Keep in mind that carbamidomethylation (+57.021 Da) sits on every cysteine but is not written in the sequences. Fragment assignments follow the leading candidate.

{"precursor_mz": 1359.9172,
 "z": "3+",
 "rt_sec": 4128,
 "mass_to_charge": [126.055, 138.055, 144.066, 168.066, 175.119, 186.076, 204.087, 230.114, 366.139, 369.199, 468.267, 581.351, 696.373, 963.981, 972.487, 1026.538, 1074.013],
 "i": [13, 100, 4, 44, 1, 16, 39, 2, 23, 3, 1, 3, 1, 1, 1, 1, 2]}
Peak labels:
175.119,y1+ +R
369.199,y3+ +GH
468.267,y4+ +V
581.351,y5+ +I
696.373,y6+ +D
1026.538,y10+
230.114,b2+ +TQ
138.055,ox HexNAc fragment
144.066,ox HexNAc fragment
168.066,ox HexNAc-2H2O
186.076,ox HexNAc-H2O
204.087,ox HexNAc
366.139,ox HexHexNAc
972.487,Y0++
1074.013,Y1++
Proposed peptides:
1) TQLTCSLNSSGVDIVGHR, glycosylated (about 2134 Da of glycan, composition uncertain) - 90%
Measured neutral mass: 4076.730 Da

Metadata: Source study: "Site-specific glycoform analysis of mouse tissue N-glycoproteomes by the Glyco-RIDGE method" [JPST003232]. The sample material stems from Mus musculus. Conditions of this sample: material: liver. Protein digestion was performed with trypsin. These spectra were measured on LTQ Orbitrap Velos.